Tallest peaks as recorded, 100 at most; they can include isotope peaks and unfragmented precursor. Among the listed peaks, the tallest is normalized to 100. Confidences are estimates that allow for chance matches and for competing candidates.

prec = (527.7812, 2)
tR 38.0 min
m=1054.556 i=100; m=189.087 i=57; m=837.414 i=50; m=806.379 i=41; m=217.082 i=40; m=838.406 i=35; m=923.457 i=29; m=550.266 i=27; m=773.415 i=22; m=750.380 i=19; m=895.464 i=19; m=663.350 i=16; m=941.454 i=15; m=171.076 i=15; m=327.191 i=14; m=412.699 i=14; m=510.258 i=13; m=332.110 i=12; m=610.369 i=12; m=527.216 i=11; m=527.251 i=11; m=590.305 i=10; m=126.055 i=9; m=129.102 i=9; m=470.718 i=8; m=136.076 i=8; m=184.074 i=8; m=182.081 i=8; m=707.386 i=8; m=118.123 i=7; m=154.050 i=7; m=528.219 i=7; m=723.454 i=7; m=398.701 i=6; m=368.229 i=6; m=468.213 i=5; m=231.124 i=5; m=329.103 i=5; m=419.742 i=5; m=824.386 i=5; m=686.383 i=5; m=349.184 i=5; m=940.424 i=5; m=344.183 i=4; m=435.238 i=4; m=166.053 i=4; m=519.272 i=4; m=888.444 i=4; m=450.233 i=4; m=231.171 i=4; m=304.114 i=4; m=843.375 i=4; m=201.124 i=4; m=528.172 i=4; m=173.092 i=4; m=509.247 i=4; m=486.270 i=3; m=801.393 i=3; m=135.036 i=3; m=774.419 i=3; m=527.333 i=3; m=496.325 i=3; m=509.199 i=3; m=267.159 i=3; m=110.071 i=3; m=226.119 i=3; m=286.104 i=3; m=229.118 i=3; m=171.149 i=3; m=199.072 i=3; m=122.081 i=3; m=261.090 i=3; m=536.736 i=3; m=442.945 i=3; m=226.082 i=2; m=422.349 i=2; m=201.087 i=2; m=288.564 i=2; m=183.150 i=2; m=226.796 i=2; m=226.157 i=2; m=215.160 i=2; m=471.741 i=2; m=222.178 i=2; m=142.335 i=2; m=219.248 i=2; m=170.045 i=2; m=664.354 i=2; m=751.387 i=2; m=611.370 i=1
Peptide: SEDLNKHVL 99%
PTMs: none; Calculated monoisotopic mass: 1053.5455 Da; Bond coverage: 7 of 8; Protein: Zinc finger protein 217 (ZNF217, O75362); Position in protein: 77-85; Taxon: Homo sapiens; Precursor neutral mass: 1053.548 Da; Order taken from the database: S1-E2
Fragment ions:
- 1054.556: precursor
- 189.087: a2
- 806.379: b7-H2O
- 217.082: b2
- 923.457: b8
- 895.464: a8
- 412.699: b7++
- 332.110: b3
- 610.369: y5
- 723.454: y6
- 368.229: y3
- 419.742: y7++
- 824.386: b7
- 519.272: precursor-NH3++
- 231.171: y2
- 304.114: a3
- 496.325: y4
- 110.071: imm(H)
- 199.072: b2-H2O
- 611.370: y5 isotope
Probably co-isolated: SESSIDRLM[+15.9949] [z=2] - y1 166.053, y3 435.238, y4 550.266, y5 663.350, y6 750.380, y7 837.414, b8 888.444

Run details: Organism: Homo sapiens. Conditions of this sample: material: primary tumor tissue (sigmoid colon); clinical group: colon adenocarcinoma; extract: HLA class I peptides (W6/32 immunoprecipitation). Digestion: none; peptides measured without protease treatment. Instrument of acquisition: Orbitrap Ascend.